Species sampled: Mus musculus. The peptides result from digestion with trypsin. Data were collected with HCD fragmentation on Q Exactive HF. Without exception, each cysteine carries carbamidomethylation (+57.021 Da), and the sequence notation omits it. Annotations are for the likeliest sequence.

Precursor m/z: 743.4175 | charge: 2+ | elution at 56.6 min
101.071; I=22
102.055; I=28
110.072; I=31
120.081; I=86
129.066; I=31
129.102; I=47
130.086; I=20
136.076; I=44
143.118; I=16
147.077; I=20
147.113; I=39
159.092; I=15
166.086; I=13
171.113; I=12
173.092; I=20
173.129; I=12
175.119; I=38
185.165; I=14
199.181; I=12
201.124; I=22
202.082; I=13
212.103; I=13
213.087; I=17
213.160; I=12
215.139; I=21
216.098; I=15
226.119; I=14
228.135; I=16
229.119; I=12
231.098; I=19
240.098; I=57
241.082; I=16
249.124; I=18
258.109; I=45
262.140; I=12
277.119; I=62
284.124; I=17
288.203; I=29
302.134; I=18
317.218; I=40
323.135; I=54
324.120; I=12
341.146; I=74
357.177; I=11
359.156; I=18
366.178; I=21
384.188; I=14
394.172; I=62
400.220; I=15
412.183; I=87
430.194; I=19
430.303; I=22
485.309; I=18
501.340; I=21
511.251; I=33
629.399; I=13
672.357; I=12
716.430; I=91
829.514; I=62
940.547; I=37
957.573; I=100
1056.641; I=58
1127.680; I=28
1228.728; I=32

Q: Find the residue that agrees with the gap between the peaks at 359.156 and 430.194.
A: The peaks are 71.038 apart, matching alanine (A) with residue mass 71.037.

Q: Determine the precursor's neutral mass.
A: 1484.820 Da; that is (m/z − 1.00728) times 2.

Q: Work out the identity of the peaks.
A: y1 = 147.113, y3 = 317.218, y4 = 430.303, y5 = 501.340, y6 = 629.399, y7 = 716.430, y8 = 829.514, y9 = 957.573, y10 = 1056.641, y11 = 1127.680, y12 = 1228.728, b2 = 258.109, b3 = 359.156, b4 = 430.194, y1-H2O = 129.102, y1-NH3 = 130.086, y9-NH3 = 940.547, b2-H2O = 240.098, b2-NH3 = 241.082, b3-H2O = 341.146, b4-H2O = 412.183, b5-H2O = 511.251, a1 = 102.055, AV-CO internal = 143.118, AV internal = 171.113, TA internal = 173.092, IS-CO internal = 173.129, IS internal = 201.124, SQ internal = 216.098, VQ internal = 228.135, QTAV internal = 400.220, immonium Q = 101.071

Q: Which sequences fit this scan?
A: EQTAVQISQALGLK
Certainty: confident, 99%